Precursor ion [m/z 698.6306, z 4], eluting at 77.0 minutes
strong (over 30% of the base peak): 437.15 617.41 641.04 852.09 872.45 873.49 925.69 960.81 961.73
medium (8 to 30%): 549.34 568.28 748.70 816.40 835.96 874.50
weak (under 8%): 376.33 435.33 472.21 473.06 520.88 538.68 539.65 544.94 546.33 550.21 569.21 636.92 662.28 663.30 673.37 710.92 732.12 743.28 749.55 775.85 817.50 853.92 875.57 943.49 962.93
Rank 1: (+229.16)-DETGAIFIDRDPAAFAPILNFLR - 90%
Modifications: a TMT 6/10/11-plex tag on the N-terminus
Chemical formula: C126[13C]4H200N31[15N]O36
Calculated monoisotopic mass: 2790.4908 Da
Precursor error: +0.9 ppm
Matched intensity: 21%
Protein match: BTB/POZ domain-containing protein KCTD3 (KCTD3, Q9Y597)
Precursor neutral mass: 2790.493 Da
Order taken from the database: D1-I6, F7-D11, P12-F15, P17-I18, F21-R23
Interpreted peaks: 435.33 y3; 472.21 y8++; 549.34 y4; 550.21 y4 M+1; 662.28 y5; 732.12 b11++; 816.40 b6; 817.50 b6 M+1; 872.45 y7; 943.49 y8; 960.81 b16++

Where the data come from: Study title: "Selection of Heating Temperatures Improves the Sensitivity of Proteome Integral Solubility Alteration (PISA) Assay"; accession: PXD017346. The analysed material came from Homo sapiens. Conditions of this sample: material: cell line lysate. The proteins underwent trypsin digestion. Instrument used: Orbitrap Fusion. Fragmentation used: CID. Fragment masses are of low resolution, good to about 0.5 m/z.